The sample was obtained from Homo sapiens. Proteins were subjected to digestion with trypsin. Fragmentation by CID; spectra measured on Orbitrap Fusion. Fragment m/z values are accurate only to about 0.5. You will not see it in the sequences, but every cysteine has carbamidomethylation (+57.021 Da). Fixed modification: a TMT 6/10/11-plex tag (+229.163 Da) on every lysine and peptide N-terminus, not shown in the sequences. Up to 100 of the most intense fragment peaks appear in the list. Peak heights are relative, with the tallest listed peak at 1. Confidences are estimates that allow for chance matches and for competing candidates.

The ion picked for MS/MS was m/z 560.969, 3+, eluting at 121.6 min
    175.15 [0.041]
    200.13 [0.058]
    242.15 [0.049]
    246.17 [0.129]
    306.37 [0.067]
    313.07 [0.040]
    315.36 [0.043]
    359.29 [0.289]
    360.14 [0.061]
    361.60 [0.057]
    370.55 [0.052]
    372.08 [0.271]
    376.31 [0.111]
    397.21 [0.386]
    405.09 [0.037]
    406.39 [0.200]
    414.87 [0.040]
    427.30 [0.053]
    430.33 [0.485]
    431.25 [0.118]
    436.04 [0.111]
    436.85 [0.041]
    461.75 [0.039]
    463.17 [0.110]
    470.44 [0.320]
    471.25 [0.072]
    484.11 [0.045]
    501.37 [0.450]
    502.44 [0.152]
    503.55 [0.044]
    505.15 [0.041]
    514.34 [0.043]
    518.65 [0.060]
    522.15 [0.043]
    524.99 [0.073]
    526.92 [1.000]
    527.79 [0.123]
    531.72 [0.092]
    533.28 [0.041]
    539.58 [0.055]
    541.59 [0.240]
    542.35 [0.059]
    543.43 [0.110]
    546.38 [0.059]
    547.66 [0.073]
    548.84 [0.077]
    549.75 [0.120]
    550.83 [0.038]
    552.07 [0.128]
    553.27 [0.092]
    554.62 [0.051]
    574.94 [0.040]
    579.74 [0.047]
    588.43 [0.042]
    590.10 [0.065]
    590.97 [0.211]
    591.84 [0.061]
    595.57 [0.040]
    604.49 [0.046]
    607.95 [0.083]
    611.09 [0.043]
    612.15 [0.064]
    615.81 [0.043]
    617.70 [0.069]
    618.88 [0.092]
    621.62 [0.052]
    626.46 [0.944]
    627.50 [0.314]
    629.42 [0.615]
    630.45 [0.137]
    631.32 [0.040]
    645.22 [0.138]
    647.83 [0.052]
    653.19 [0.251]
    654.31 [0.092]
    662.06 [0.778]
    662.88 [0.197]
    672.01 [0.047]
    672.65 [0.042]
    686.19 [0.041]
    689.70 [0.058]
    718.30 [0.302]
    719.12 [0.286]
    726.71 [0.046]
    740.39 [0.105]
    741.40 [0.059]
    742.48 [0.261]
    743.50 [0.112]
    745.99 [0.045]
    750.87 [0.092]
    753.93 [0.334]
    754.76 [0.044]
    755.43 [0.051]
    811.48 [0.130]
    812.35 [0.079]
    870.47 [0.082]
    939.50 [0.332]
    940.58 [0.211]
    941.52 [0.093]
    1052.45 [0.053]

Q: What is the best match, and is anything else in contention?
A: MEYSAQLQAALAR, high

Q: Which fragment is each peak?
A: 175.15 y1, 246.17 y2, 315.36 y6++, 359.29 y3, 360.14 y3 iso1, 372.08 y7++, 406.39 b5++, 430.33 y4, 431.25 y4 iso1, 436.04 y8++, 470.44 b6++, 501.37 y5, 502.44 y5 iso1, 526.92 b7++, 590.97 b8++, 626.46 b9++, 629.42 y6, 630.45 y6 iso1, 662.06 b10++, 718.30 b11++, 740.39 b4, 741.40 b4 iso1, 742.48 y7, 743.50 y7 iso1, 753.93 b12++, 811.48 b5, 812.35 b5 iso1, 870.47 y8, 939.50 b6, 940.58 b6 iso1

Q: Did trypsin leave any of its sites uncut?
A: Count: 0.

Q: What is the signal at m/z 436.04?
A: You are looking at y8++ at m/z 436.04, which corresponds to the last 8 residues (QLQAALAR), charge 2+.

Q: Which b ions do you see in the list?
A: b4, b5, b6, b7, b8, b9, b10, b11 and b12.